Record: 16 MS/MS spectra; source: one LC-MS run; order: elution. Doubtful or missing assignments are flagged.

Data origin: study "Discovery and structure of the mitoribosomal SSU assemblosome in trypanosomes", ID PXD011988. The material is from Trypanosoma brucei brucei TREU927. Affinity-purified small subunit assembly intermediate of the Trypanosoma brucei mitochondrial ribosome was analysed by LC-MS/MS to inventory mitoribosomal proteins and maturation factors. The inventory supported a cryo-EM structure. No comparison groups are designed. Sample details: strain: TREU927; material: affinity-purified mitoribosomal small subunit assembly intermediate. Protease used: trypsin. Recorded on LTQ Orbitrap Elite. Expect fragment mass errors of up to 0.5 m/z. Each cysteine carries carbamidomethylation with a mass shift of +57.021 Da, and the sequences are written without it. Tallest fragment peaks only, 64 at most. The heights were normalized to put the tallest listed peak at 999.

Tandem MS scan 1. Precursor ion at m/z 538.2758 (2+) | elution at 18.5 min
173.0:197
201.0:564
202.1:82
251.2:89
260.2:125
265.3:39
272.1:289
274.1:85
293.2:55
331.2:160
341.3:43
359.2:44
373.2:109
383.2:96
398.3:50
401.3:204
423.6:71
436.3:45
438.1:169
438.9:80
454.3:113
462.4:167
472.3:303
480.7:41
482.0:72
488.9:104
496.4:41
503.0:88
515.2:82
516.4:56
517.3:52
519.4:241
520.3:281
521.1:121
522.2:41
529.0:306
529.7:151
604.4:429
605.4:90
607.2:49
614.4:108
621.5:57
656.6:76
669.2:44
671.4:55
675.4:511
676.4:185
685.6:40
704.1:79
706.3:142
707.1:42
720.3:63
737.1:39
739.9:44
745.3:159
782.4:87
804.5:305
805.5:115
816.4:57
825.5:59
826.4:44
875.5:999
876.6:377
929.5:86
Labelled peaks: [(260.2, "y2"), (331.2, "y3"), (462.4, "y4"), (604.4, "y6"), (675.4, "y7"), (804.5, "y8"), (875.5, "y9"), (503.0, "y10^2+"), (201.0, "b2"), (272.1, "b3"), (401.3, "b4"), (472.3, "b5"), (614.4, "b7"), (745.3, "b8"), (816.4, "b9"), (929.5, "b10"), (383.2, "b4-H2O"), (454.3, "b5-H2O"), (173.0, "a2"), (373.2, "a4"), (529.0, "prec-H2O^2+"), (605.4, "y6 isotope"), (676.4, "y7 isotope"), (805.5, "y8 isotope"), (876.6, "y9 isotope")]
Best hit: AEAEAAAMALK - very high
Molecular formula: C45H78N12O16S
Order not shown by the fragments: none

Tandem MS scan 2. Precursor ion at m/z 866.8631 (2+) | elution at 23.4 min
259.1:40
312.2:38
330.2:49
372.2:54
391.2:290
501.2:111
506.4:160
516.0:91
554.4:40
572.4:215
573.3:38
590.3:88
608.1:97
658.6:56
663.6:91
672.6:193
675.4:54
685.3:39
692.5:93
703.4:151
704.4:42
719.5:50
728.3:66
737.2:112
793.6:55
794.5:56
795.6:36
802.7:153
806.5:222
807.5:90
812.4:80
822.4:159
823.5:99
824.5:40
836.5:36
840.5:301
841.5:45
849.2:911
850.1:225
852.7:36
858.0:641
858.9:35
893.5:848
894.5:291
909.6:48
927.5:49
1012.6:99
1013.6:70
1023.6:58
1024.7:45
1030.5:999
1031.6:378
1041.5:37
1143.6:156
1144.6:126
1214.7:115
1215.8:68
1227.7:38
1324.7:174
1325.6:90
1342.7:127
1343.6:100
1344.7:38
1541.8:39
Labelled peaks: [(391.2, "y3"), (506.4, "y4"), (692.5, "y5"), (806.5, "y6"), (893.5, "y7"), (1030.5, "y8"), (516.0, "y8^2+"), (1143.6, "y9"), (1214.7, "y10"), (608.1, "y10^2+"), (672.6, "y11^2+"), (737.2, "y12^2+"), (802.7, "y13^2+"), (590.3, "b5"), (703.4, "b6"), (840.5, "b7"), (927.5, "b8"), (1041.5, "b9"), (1227.7, "b10"), (1342.7, "b11"), (1012.6, "y8-H2O"), (372.2, "b3-H2O"), (501.2, "b4-H2O"), (572.4, "b5-H2O"), (685.3, "b6-H2O"), (822.4, "b7-H2O"), (909.6, "b8-H2O"), (1023.6, "b9-H2O"), (1324.7, "b11-H2O"), (1541.8, "b13-NH3"), (812.4, "a7"), (663.6, "y11-H2O^2+ or b11-NH3^2+"), (858.0, "prec-H2O^2+"), (573.3, "b5-H2O isotope"), (704.4, "b6 isotope"), (807.5, "y6 isotope"), (823.5, "b7-H2O isotope"), (841.5, "b7 isotope"), (894.5, "y7 isotope"), (1024.7, "b9-H2O isotope"), (1031.6, "y8 isotope"), (1144.6, "y9 isotope"), (1215.8, "y10 isotope")]
Best hit: EMEEALHSNWDSER - very high
Molecular formula: C71H105N21O28S
Order not shown by the fragments: S12-R14

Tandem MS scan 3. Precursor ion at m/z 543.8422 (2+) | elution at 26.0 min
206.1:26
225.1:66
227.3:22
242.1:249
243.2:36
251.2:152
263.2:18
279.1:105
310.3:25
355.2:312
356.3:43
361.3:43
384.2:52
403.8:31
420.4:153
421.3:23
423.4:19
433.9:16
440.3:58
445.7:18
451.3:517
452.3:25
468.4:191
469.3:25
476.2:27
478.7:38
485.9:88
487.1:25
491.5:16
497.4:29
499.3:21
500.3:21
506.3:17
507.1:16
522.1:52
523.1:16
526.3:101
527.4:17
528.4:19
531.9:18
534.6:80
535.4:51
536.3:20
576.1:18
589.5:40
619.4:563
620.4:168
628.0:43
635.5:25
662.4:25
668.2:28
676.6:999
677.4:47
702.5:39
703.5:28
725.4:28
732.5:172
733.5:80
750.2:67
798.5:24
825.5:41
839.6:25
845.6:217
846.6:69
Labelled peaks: [(619.4, "y5"), (732.5, "y6"), (845.6, "y7"), (242.1, "b2"), (355.2, "b3"), (468.4, "b4"), (662.4, "b6"), (225.1, "b2-NH3"), (451.3, "b4-NH3"), (534.6, "prec-H2O^2+"), (356.3, "b3 isotope"), (452.3, "b4-NH3 isotope"), (469.3, "b4 isotope"), (620.4, "y5 isotope"), (733.5, "y6 isotope"), (846.6, "y7 isotope")]
Best hit: LQILPPHIR - very high
Molecular formula: C51H87N15O11
Order not shown by the fragments: L1-Q2, H7-R9

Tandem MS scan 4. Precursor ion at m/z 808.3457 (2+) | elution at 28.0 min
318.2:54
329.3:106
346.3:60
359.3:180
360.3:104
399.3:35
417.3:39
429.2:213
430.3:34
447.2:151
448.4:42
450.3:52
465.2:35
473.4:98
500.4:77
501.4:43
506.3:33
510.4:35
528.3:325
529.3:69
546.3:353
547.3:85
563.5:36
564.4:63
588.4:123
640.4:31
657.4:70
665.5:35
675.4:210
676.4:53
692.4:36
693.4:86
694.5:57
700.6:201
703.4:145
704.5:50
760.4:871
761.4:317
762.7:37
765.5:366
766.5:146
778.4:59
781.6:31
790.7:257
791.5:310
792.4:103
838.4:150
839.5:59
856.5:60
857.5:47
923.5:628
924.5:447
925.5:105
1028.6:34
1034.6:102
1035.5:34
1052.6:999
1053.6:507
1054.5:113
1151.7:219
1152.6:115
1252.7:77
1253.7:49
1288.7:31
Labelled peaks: [(329.3, "y3"), (473.4, "y5"), (588.4, "y6"), (703.4, "y7"), (760.4, "y8"), (923.5, "y9"), (1052.6, "y10"), (1151.7, "y11"), (1252.7, "y12"), (700.6, "y13^2+"), (465.2, "b4"), (564.4, "b5"), (693.4, "b6"), (856.5, "b7"), (1028.6, "b9"), (399.3, "y4-NH3"), (1034.6, "y10-H2O"), (346.3, "b3-H2O"), (447.2, "b4-H2O"), (546.3, "b5-H2O"), (675.4, "b6-H2O"), (838.4, "b7-H2O"), (665.5, "a6"), (448.4, "b4-H2O isotope"), (547.3, "b5-H2O isotope"), (704.5, "y7 isotope"), (761.4, "y8 isotope"), (924.5, "y9 isotope"), (1053.6, "y10 isotope"), (1152.6, "y11 isotope"), (1253.7, "y12 isotope")]
Best hit: ESFTVEYGDDGSGPR - very high
Molecular formula: C68H98N18O28
Order not shown by the fragments: E1-S2, G11-S12, G13-R15

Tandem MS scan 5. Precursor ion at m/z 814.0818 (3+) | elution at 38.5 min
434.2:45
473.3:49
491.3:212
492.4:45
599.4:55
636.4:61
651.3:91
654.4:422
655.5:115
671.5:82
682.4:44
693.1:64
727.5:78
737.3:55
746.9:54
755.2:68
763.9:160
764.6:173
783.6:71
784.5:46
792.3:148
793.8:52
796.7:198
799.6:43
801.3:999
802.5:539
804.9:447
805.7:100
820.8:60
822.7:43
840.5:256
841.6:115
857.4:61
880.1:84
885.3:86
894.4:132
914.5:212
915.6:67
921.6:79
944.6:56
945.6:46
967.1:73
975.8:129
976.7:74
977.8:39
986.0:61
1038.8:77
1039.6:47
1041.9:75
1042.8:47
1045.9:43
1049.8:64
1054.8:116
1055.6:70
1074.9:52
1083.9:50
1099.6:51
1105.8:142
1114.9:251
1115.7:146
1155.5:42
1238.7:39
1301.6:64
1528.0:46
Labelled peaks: [(434.2, "y4"), (491.3, "y5"), (654.4, "y6"), (914.5, "y8"), (1099.6, "y10"), (1301.6, "y12"), (651.3, "y12^2+"), (857.4, "y16^2+"), (921.6, "y17^2+"), (1114.9, "y20^2+"), (599.4, "b5"), (727.5, "b6"), (840.5, "b7"), (1038.8, "b9"), (671.5, "b12^2+"), (763.9, "b14^2+"), (894.4, "b16^2+"), (975.8, "b17^2+"), (1054.8, "b19^2+"), (473.3, "y5-H2O"), (636.4, "y6-H2O"), (1105.8, "y20-H2O^2+"), (792.3, "y15-H2O^2+ or y15-NH3^2+"), (801.3, "y7 or y15^2+"), (885.3, "b16-H2O^2+ or b16-NH3^2+"), (492.4, "y5 isotope"), (655.5, "y6 isotope"), (841.6, "b7 isotope"), (915.6, "y8 isotope"), (1039.6, "b9 isotope")]
Best hit: LVEEQKLPTTSDGQLFYGTGTR - very high
Molecular formula: C107H170N28O37
Order not shown by the fragments: L1-V2, E3-Q5, P8-T9, S11-D12, G13-Q14, L15-F16, G20-R22

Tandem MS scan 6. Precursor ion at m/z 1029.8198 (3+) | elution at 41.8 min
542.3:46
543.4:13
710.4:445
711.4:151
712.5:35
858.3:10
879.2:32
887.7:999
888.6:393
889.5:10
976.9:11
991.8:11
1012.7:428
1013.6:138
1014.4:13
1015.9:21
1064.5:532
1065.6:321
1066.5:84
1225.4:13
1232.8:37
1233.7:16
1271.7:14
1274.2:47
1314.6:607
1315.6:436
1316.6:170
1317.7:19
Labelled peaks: [(542.3, "y4"), (1064.5, "y9"), (887.7, "y15^2+"), (1314.6, "b10"), (1012.7, "b16^2+"), (543.4, "y4 isotope"), (1065.6, "y9 isotope"), (1315.6, "b10 isotope")]
Best hit: TWEYQHTRPDPRPFPDPPVNDYFGR - low

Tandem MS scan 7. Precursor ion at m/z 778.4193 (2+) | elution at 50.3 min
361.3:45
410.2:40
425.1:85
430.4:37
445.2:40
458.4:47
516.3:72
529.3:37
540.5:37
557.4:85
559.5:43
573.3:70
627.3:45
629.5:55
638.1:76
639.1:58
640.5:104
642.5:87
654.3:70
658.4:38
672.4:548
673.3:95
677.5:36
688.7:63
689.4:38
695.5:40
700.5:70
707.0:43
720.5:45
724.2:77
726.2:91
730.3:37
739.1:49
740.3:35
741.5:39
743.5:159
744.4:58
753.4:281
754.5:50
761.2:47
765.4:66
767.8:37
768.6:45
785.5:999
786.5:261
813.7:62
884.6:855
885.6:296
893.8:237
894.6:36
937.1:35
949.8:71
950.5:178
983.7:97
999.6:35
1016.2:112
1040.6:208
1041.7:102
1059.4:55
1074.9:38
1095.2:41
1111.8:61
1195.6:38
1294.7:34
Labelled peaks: [(361.3, "y3"), (557.4, "y5"), (785.5, "y7"), (884.6, "y8"), (983.7, "y9"), (1040.6, "y10"), (1111.8, "y11"), (677.5, "y13^2+"), (445.2, "b4"), (516.3, "b5"), (573.3, "b6"), (672.4, "b7"), (999.6, "b10"), (1195.6, "b12"), (1294.7, "b13"), (768.6, "y7-NH3"), (654.3, "b7-H2O"), (753.4, "b8-H2O"), (673.3, "b7 isotope"), (754.5, "b8-H2O isotope"), (786.5, "y7 isotope"), (885.6, "y8 isotope"), (1041.7, "y10 isotope")]
Best hit: AMLEAGVVPMPVVSR - very high
Molecular formula: C68H118N18O19S2
Order not shown by the fragments: A1-M2, L3-E4, P9-M10, P11-V12, S14-R15

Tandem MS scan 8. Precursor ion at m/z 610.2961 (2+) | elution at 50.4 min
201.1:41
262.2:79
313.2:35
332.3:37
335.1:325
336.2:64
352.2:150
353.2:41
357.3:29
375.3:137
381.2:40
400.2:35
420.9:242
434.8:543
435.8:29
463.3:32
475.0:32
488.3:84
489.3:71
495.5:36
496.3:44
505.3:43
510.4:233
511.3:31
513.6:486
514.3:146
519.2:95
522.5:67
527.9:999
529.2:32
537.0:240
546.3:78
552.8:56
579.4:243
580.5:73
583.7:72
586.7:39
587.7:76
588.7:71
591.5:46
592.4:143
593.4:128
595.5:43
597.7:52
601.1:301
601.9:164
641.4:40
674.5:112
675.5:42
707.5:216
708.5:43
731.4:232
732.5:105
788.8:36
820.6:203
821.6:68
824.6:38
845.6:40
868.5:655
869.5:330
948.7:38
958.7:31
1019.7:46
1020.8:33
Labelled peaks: [(352.2, "y2"), (546.3, "y4"), (357.3, "b3"), (488.3, "b4"), (674.5, "b5"), (731.4, "b6"), (868.5, "b7"), (434.8, "b7^2+"), (527.9, "b8^2+"), (601.1, "prec-H2O^2+"), (353.2, "y2 isotope"), (675.5, "b5 isotope"), (869.5, "b7 isotope")]
Best hit: RSLMWGHWF - very high
Molecular formula: C59H78N16O11S
Order not shown by the fragments: R1-L3

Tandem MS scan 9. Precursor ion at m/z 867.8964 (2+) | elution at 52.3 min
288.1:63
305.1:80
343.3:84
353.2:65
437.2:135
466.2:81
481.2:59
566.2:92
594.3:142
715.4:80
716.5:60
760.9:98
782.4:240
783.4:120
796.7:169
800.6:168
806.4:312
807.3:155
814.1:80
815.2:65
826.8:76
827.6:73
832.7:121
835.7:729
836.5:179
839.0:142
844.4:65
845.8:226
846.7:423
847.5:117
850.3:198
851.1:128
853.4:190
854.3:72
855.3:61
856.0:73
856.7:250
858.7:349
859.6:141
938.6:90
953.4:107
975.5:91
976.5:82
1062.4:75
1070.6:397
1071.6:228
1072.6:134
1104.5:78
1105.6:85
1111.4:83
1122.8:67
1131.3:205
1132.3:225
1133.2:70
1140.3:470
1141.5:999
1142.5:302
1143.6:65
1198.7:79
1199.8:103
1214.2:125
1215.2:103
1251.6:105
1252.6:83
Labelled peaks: [(782.4, "y6"), (1141.5, "y9"), (594.3, "b5"), (953.4, "b8"), (288.1, "a3"), (566.2, "a5"), (858.7, "prec-H2O^2+"), (783.4, "y6 isotope"), (1142.5, "y9 isotope")]
Best hit: SDIDYPYVSLDEYR - low

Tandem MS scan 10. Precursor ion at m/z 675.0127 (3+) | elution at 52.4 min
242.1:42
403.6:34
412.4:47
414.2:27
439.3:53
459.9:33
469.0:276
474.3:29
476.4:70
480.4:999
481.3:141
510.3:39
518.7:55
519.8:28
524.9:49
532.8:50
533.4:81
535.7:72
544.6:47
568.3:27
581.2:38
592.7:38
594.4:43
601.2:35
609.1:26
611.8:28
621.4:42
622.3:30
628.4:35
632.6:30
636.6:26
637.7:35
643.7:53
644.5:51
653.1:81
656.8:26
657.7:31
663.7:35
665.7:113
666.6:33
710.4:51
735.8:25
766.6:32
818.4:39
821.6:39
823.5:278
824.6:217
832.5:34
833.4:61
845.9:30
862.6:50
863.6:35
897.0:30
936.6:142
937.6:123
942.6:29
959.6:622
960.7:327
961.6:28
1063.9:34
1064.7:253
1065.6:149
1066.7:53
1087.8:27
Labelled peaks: [(862.6, "y7"), (959.6, "y8"), (480.4, "y8^2+"), (1087.8, "y9"), (544.6, "y9^2+"), (657.7, "y11^2+"), (710.4, "b6"), (823.5, "b7"), (936.6, "b8"), (469.0, "b8^2+"), (1064.7, "b9"), (863.6, "y7 isotope"), (960.7, "y8 isotope"), (1065.6, "b9 isotope")]
Best hit: DHDVQDILQPPNLVTYR - high
Molecular formula: C89H139N25O29
Order not shown by the fragments: D1-D6, P11-R17

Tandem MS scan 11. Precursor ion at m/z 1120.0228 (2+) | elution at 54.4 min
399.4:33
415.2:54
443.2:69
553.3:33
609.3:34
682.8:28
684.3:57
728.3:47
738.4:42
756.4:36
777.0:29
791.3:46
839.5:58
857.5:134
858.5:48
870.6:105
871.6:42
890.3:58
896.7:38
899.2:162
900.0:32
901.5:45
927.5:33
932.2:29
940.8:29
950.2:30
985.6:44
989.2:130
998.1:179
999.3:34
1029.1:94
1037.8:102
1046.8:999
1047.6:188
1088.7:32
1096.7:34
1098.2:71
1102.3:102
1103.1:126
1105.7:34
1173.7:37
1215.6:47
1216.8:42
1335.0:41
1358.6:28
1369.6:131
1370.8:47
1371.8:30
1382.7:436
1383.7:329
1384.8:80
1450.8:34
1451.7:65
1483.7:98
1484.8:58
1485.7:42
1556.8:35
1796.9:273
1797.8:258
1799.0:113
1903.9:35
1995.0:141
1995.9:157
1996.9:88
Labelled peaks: [(553.3, "y5"), (684.3, "y6"), (870.6, "y7"), (985.6, "y8"), (1382.7, "y12"), (1483.7, "y13"), (1796.9, "y16"), (899.2, "y16^2+"), (1995.0, "y18"), (998.1, "y18^2+"), (1046.8, "y19^2+"), (443.2, "b4"), (756.4, "b7"), (857.5, "b8"), (1369.6, "b13"), (1096.7, "y9-NH3"), (682.8, "y12-H2O^2+"), (989.2, "y18-H2O^2+"), (1037.8, "y19-H2O^2+"), (609.3, "b6-H2O"), (738.4, "b7-H2O"), (839.5, "b8-H2O"), (1903.9, "b17-NH3"), (415.2, "a4"), (858.5, "b8 isotope"), (871.6, "y7 isotope"), (1383.7, "y12 isotope"), (1484.8, "y13 isotope"), (1797.8, "y16 isotope"), (1995.9, "y18 isotope")]
Best hit: FPPTPSETPATQDWMAYTAK - high
Molecular formula: C102H147N23O32S
Order not shown by the fragments: P3-T4, P5-E7, P9-Q12, A16-K20

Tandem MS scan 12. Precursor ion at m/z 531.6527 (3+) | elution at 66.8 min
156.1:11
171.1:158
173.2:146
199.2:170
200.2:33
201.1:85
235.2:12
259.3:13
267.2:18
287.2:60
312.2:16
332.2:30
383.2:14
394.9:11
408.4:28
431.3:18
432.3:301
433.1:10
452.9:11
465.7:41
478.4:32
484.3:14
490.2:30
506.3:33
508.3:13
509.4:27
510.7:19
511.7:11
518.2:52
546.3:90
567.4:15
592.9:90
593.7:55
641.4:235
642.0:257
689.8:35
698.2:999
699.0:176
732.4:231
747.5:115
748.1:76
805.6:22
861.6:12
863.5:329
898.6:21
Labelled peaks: [(478.4, "y4"), (805.6, "y7"), (592.9, "y10^2+"), (698.2, "y12^2+"), (465.7, "y12^3+"), (747.5, "y13^2+"), (199.2, "b2"), (546.3, "b5"), (201.1, "y2-NH3"), (171.1, "a2"), (641.4, "y11^2+ or b6-H2O")]
Best hit: VVIPHIELVDFLAK - very high
Molecular formula: C77H125N17O19
Order not shown by the fragments: I3-P4, I6-E7, L8-D10, F11-K14

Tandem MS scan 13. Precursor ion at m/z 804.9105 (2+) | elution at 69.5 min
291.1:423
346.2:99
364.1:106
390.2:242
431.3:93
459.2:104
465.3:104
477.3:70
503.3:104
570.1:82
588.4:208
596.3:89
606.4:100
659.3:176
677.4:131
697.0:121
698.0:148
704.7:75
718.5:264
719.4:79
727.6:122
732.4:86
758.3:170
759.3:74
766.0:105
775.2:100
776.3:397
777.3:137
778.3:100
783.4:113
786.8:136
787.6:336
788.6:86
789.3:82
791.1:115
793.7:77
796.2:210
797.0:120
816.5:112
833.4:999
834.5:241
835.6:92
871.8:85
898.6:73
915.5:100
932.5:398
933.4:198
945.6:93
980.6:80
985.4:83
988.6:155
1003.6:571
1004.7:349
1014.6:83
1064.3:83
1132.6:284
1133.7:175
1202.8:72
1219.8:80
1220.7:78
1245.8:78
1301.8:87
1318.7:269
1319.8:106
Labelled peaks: [(291.1, "y3"), (390.2, "y4"), (503.3, "y5"), (718.5, "y7"), (833.4, "y8"), (932.5, "y9"), (1003.6, "y10"), (1132.6, "y11"), (1245.8, "y12"), (697.0, "y13^2+"), (364.1, "b3"), (477.3, "b4"), (606.4, "b5"), (677.4, "b6"), (776.3, "b7"), (1318.7, "b12"), (816.5, "y8-NH3"), (915.5, "y9-NH3"), (346.2, "b3-H2O"), (459.2, "b4-H2O"), (588.4, "b5-H2O"), (659.3, "b6-H2O"), (758.3, "b7-H2O"), (796.2, "prec-H2O^2+"), (719.4, "y7 isotope"), (777.3, "b7 isotope"), (834.5, "y8 isotope"), (933.4, "y9 isotope"), (1004.7, "y10 isotope"), (1133.7, "y11 isotope"), (1319.8, "b12 isotope")]
Best hit: ESFLEAVDNTLVGSK - very high
Molecular formula: C70H113N17O26
Order not shown by the fragments: E1-S2, N9-T10, G13-K15

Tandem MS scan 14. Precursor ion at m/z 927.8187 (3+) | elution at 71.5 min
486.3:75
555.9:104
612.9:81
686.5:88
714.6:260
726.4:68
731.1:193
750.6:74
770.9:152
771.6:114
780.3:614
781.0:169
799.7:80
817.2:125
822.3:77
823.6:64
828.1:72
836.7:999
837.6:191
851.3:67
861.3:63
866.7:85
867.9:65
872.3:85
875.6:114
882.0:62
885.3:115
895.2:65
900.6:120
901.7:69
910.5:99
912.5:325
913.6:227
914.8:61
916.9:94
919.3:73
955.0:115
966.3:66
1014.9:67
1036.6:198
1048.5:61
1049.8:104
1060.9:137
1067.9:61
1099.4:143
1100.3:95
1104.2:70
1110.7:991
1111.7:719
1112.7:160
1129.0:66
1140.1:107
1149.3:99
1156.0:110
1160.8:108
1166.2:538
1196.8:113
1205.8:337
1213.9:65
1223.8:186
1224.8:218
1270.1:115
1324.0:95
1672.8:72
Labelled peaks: [(486.3, "y4"), (686.5, "y6"), (799.7, "y7"), (1110.7, "y10"), (555.9, "y10^2+"), (1223.8, "y11"), (726.4, "y13^2+"), (912.5, "y16^2+"), (780.3, "b13^2+"), (836.7, "b14^2+"), (885.3, "b15^2+"), (1048.5, "b18^2+"), (1099.4, "b19^2+"), (1270.1, "b22^2+"), (770.9, "b13-H2O^2+"), (1140.1, "b20-NH3^2+ or b20-H2O^2+"), (1111.7, "y10 isotope")]
Best hit: IMRPQSMIEEDEVLPDVITVIEPK - high
Molecular formula: C122H205N29O40S2
Order not shown by the fragments: I1-I8, E9-D11, E12-V13, D16-V17, I21-E22, P23-K24

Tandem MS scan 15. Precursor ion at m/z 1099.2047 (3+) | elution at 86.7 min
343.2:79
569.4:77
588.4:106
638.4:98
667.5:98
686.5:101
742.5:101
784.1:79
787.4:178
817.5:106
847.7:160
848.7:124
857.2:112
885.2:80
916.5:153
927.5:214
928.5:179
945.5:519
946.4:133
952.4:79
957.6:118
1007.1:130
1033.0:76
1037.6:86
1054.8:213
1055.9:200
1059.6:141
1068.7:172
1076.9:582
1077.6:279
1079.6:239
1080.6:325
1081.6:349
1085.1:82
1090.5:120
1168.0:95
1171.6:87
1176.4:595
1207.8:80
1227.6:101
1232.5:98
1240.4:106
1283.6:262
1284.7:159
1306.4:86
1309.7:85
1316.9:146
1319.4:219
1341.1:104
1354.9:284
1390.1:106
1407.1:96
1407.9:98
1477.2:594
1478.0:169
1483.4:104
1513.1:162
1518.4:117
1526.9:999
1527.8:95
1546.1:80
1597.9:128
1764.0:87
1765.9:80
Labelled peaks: [(343.2, "y3"), (588.4, "y5"), (787.4, "y8"), (916.5, "y9"), (1079.6, "y10"), (1283.6, "y12"), (1176.4, "y22^2+"), (1240.4, "y23^2+"), (686.5, "b6"), (817.5, "b7"), (945.5, "b8"), (1171.6, "b10"), (1007.1, "b18^2+"), (1319.4, "b24^2+"), (1354.9, "b25^2+"), (1477.2, "b27^2+"), (1526.9, "b28^2+"), (569.4, "b5-H2O"), (927.5, "b8-H2O"), (946.4, "b8 isotope"), (1284.7, "y12 isotope")]
Best hit: WNQASVMQPETLLDLSQAGFYEGAANMVPK - high
Molecular formula: C146H223N37O46S2
Order not shown by the fragments: W1-V6, P9-E10, T11-A18, G19-F20, G23-A24, N26-M27, P29-K30

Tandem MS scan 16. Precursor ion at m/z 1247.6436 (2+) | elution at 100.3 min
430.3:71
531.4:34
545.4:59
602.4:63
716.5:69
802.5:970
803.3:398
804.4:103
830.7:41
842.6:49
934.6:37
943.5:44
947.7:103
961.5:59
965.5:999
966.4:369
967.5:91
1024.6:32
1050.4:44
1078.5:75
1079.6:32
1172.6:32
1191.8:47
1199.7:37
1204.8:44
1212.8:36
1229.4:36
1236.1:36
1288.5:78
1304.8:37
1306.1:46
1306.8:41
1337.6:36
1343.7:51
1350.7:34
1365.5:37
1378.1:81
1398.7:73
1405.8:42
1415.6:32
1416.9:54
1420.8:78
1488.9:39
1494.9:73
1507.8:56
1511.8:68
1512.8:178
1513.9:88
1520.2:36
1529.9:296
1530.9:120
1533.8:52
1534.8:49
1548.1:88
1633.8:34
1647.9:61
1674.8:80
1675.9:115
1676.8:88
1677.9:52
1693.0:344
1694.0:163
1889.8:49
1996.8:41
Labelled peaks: [(545.4, "y5"), (802.5, "y7"), (965.5, "y8"), (1078.5, "y9"), (1191.8, "y10"), (1306.8, "y11"), (1420.8, "y12"), (1533.8, "y13"), (961.5, "b9"), (1416.9, "b13"), (1529.9, "b14"), (1693.0, "b15"), (716.5, "b7-H2O"), (943.5, "b9-H2O"), (1398.7, "b13-H2O"), (1511.8, "b14-H2O"), (1512.8, "b14-NH3"), (1675.9, "b15-NH3"), (803.3, "y7 isotope"), (966.4, "y8 isotope"), (1079.6, "y9 isotope"), (1513.9, "b14-NH3 isotope"), (1530.9, "b14 isotope"), (1534.8, "y13 isotope"), (1676.8, "b15-NH3 isotope"), (1694.0, "b15 isotope")]
Best hit: TSVAVFENILNDLIYPCDVVGR - high
Molecular formula: C111H176N28O35S
Order not shown by the fragments: T1-I9, P16-C17, D18-R22